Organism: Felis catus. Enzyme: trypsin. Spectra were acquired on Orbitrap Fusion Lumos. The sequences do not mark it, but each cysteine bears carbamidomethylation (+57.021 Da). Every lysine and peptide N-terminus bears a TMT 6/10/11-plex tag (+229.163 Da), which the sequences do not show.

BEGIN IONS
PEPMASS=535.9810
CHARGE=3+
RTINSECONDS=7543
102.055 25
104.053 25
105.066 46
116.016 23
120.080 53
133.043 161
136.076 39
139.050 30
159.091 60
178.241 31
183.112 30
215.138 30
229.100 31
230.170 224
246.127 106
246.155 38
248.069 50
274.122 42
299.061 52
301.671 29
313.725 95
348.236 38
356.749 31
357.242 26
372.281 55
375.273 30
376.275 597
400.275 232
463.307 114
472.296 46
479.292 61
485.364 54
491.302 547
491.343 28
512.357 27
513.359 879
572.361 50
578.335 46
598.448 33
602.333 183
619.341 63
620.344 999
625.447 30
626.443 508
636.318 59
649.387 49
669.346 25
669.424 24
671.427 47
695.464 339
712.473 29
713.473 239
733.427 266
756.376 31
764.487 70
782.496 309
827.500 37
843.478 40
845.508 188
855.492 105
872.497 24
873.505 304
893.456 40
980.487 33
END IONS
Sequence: GLLLSCIEDK 99%
Modified residues: only the fixed ones | Precursor mass error: -0.1 ppm | Intensity explained: 77% | Cleavages seen: 8 of 9 | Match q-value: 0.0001 | Source protein: 3-methyl-2-oxobutanoate dehydrogenase (2-methylpropanoyl-transferring) (BCKDHB, A0ABI7XGS7) | Protein's organism: Felis catus
Peak assignments:
102.055	imm E
133.043	imm C(cam)
230.170	whole tag
246.127	int. CI-CO
246.155	y2^2+
248.069	int. SC
274.122	int. CI
301.671	y3-H2O^2+
372.281	a2
376.275	y1
400.275	b2
485.364	a3
491.302	y2
513.359	b3
598.448	a4
602.333	y3-H2O
620.344	y3
626.443	b4
695.464	b5-H2O
713.473	b5
733.427	y4
845.508	a6
855.492	b6-H2O
873.505	b6
893.456	y5
980.487	y6